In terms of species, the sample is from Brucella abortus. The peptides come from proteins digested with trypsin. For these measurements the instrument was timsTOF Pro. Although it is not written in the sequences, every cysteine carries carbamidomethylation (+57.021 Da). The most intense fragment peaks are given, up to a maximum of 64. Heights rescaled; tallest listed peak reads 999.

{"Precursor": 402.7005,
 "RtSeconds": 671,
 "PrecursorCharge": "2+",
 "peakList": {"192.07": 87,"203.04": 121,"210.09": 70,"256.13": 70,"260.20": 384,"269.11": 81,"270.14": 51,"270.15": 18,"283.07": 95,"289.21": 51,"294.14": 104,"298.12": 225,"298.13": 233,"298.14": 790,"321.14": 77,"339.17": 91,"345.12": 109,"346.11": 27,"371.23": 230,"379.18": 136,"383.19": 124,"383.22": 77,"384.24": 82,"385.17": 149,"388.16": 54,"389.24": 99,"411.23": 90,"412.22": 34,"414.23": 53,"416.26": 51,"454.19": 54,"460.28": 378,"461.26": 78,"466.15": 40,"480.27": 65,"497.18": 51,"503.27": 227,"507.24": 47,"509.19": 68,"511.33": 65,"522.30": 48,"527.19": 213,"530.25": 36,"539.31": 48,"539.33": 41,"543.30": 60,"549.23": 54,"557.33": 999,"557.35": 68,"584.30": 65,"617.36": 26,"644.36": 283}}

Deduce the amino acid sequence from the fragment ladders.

Taking the precursor at m/z 402.7005 with its charge of 2+, we get a neutral mass of 803.386 Da.

In the y series, reading runs from the C-terminus and begins at water plus a proton (19.018):
y2 260.20: +241.18 = tentatively K + L/I, order unknown
y3 389.24: +129.04 = E
y4 460.28: +71.04 = A
y5 557.33: +97.05 = P
y6 644.36: +87.03 = S
From the final y ion to the full peptide (MH+): 160.03 = C(+57.02)

What the steps support is CSPAE{241.18}; they leave the rest open.

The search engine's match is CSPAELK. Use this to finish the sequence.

LK weighs 241.179, for the gap of 241.18.
Whole peptide: calculated 803.385 Da, measured 803.386.

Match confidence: secure
Peak labels: [(256.13, "internal SPA"), (260.20, "y2"), (298.14, "internal PAE"), (345.12, "b3"), (371.23, "y3-H2O"), (385.17, "internal SPAE"), (389.24, "y3"), (411.23, "internal PAEL"), (460.28, "y4"), (527.19, "b5-H2O"), (557.33, "y5"), (644.36, "y6")]